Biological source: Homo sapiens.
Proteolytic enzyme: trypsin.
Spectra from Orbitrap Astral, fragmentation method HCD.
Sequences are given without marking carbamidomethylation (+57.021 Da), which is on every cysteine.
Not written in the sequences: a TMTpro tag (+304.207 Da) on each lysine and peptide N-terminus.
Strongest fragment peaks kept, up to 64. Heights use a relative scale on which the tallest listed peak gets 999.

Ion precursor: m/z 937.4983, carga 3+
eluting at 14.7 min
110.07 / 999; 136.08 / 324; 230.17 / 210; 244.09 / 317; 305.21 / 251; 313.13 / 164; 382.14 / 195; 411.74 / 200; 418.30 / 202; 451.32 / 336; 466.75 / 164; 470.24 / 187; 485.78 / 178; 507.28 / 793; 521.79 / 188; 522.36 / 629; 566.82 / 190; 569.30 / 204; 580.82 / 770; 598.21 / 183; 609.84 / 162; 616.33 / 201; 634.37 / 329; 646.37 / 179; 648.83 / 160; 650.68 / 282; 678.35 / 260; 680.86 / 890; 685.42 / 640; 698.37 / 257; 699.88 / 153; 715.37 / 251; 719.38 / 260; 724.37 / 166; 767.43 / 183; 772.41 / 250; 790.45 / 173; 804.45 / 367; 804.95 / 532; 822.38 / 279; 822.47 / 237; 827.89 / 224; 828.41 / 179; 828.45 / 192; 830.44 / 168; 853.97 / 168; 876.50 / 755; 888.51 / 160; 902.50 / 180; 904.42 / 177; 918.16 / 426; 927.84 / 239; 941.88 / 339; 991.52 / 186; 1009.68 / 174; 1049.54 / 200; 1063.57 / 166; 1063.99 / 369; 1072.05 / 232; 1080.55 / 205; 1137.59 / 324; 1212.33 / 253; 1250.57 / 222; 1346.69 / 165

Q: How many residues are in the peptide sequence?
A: A total of 19 residues.

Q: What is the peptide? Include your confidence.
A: ITDLEHFAESLIADEHYAK, very strong

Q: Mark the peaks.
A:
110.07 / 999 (immonium H); 136.08 / 324 (immonium Y); 230.17 / 210 (unknown); 244.09 / 317 (unknown); 305.21 / 251 (cleaved tag); 313.13 / 164 (unknown); 382.14 / 195 (internal DEH); 411.74 / 200 (y4^2+); 418.30 / 202 (b1); 451.32 / 336 (y1); 466.75 / 164 (unknown); 470.24 / 187 (unknown); 485.78 / 178 (unknown); 507.28 / 793 (b6^2+); 521.79 / 188 (unknown); 522.36 / 629 (y2); 566.82 / 190 (unknown); 569.30 / 204 (y7^2+); 580.82 / 770 (b7^2+); 598.21 / 183 (unknown); 609.84 / 162 (unknown); 616.33 / 201 (b8^2+); 634.37 / 329 (b3); 646.37 / 179 (unknown); 648.83 / 160 (unknown); 650.68 / 282 (unknown); 678.35 / 260 (unknown); 680.86 / 890 (b9^2+); 685.42 / 640 (y3); 698.37 / 257 (unknown); 699.88 / 153 (unknown); 715.37 / 251 (b10-H2O^2+); 719.38 / 260 (unknown); 724.37 / 166 (b10^2+); 767.43 / 183 (unknown); 772.41 / 250 (unknown); 790.45 / 173 (unknown); 804.45 / 367 (unknown); 804.95 / 532 (unknown); 822.38 / 279 (unknown); 822.47 / 237 (y4); 827.89 / 224 (unknown); 828.41 / 179 (unknown); 828.45 / 192 (b12-H2O^2+); 830.44 / 168 (unknown); 853.97 / 168 (unknown); 876.50 / 755 (b5); 888.51 / 160 (unknown); 902.50 / 180 (unknown); 904.42 / 177 (unknown); 918.16 / 426 (unknown); 927.84 / 239 (unknown); 941.88 / 339 (unknown); 991.52 / 186 (unknown); 1009.68 / 174 (unknown); 1049.54 / 200 (unknown); 1063.57 / 166 (unknown); 1063.99 / 369 (unknown); 1072.05 / 232 (unknown); 1080.55 / 205 (y16-NH3^2+); 1137.59 / 324 (y7); 1212.33 / 253 (unknown); 1250.57 / 222 (unknown); 1346.69 / 165 (unknown)

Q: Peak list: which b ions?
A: b1, b3, b5, b6, b7, b8, b9 and b10.

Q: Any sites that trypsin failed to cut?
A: No site was missed.